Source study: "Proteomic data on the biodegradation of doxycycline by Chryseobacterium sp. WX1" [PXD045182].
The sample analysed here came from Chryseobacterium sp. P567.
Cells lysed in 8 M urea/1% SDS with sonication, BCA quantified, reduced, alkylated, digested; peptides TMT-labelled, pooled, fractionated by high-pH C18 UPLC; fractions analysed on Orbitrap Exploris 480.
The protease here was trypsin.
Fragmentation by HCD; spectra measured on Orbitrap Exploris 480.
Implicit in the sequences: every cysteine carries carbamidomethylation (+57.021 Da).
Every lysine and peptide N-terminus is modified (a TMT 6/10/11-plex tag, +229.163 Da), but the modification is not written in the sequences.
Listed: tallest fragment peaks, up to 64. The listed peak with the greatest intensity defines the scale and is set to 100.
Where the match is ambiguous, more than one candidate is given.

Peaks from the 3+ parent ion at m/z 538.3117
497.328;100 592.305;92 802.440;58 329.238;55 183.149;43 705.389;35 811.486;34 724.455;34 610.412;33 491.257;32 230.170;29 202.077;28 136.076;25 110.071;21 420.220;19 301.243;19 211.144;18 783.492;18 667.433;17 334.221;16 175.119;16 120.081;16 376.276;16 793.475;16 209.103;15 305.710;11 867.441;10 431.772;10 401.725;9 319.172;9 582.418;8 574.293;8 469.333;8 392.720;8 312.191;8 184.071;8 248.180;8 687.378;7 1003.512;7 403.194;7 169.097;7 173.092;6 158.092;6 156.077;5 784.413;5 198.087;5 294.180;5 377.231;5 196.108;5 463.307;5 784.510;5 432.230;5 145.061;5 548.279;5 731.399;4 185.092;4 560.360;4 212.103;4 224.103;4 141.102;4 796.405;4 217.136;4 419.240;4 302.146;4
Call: VPALGGSPLTATGSR, probability 99%
Modified residues: only the fixed ones
Monoisotopic mass: 1611.9147 Da
Mass error: -0.9 ppm
Bond coverage: 12 of 14
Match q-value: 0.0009
From protein: Dihydrolipoyllysine-residue succinyltransferase component of 2-oxoglutarate dehydrogenase complex (odhB, A0AAD1DU83)
Protein positions: 165-179
Peak identities: 141.102: internal PA-CO, 145.061: internal GS, 158.092: y1-NH3, 169.097: internal PA, 173.092: internal TA, 175.119: y1, 183.149: internal PL-CO, 185.092: internal SP, 211.144: internal PL, 230.170: intact tag, 294.180: internal PLT-H2O, 301.243: a1, 302.146: y3-NH3, 312.191: internal PLT, 319.172: y3, 329.238: b1, 392.720: y8-H2O++, 401.725: y8++, 403.194: y4-NH3, 420.220: y4, 469.333: a3, 491.257: y5, 497.328: b3, 574.293: y6-H2O, 582.418: a4, 592.305: y6, 610.412: b4, 667.433: b5, 687.378: y7-H2O, 705.389: y7, 724.455: b6, 783.492: a7, 793.475: b7-H2O, 802.440: y8, 811.486: b7, 1003.512: y11